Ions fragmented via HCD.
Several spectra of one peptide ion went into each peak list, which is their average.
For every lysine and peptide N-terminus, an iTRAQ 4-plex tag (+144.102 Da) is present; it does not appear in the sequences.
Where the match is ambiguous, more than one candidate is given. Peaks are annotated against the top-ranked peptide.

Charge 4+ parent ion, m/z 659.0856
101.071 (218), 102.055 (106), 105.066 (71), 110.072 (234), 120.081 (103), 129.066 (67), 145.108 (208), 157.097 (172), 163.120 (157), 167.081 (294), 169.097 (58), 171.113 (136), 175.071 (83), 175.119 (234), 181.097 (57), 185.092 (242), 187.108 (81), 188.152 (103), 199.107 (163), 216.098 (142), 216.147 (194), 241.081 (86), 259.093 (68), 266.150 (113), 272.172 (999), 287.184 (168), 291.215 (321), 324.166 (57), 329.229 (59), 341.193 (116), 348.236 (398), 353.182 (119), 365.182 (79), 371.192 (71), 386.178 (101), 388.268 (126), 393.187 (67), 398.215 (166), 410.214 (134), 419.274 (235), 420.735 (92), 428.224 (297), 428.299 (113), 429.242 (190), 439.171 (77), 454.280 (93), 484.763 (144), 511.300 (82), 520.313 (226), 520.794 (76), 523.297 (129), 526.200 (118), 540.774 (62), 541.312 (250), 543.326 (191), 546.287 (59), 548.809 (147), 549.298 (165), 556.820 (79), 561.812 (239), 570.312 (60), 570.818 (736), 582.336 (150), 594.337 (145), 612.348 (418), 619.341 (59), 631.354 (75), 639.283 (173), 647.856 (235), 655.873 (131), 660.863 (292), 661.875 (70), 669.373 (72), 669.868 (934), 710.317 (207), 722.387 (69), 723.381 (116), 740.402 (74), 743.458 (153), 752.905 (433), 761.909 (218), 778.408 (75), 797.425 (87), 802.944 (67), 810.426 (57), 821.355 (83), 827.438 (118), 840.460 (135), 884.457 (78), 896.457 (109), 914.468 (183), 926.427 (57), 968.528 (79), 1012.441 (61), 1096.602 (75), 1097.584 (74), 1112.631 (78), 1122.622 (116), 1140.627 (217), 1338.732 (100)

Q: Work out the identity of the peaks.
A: y1 (175.119), y2 (272.172), y3 (439.171), y4 (526.200), y5 (639.283), y6 (710.317), y9 (1012.441), b1 (216.147), b2 (287.184), b10 (1140.627), b10²⁺ (570.818), b11²⁺ (619.341), b12 (1338.732), b12²⁺ (669.868), b14²⁺ (761.909), y3-H3PO4 (341.193), y4-H3PO4 (428.224), y5-H3PO4 (541.312), y6-H3PO4 (612.348), y7-H3PO4 (740.402), y7-NH3 (821.355), y8-H3PO4 (827.438), y9-H3PO4 (914.468), b10-H2O (1122.622), b10-H2O²⁺ (561.812), b12-H2O²⁺ (660.863), b14-H2O²⁺ (752.905), a1 (188.152), a10 (1112.631), int PS-CO (157.097), int PS-H2O (167.081), int AP (169.097), int TP-CO (171.113), int SS (175.071), int TP-H2O (181.097), int PS (185.092), int SV (187.108), int TP (199.107), int SQ (216.098), int APP (266.150), int PSVS (371.192), imm. Q (101.071), imm. F (120.081), tag ion (145.108)

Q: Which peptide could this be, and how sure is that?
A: AAPPRPGTFTPTPSVSSQALSS[+79.9663]PR - very high

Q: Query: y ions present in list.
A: y1, y2, y3, y4, y5, y6 and y9.

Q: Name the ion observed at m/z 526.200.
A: The peak at m/z 526.200 is the ion y4, which here means the last 4 residues (SSPR), charge 1+.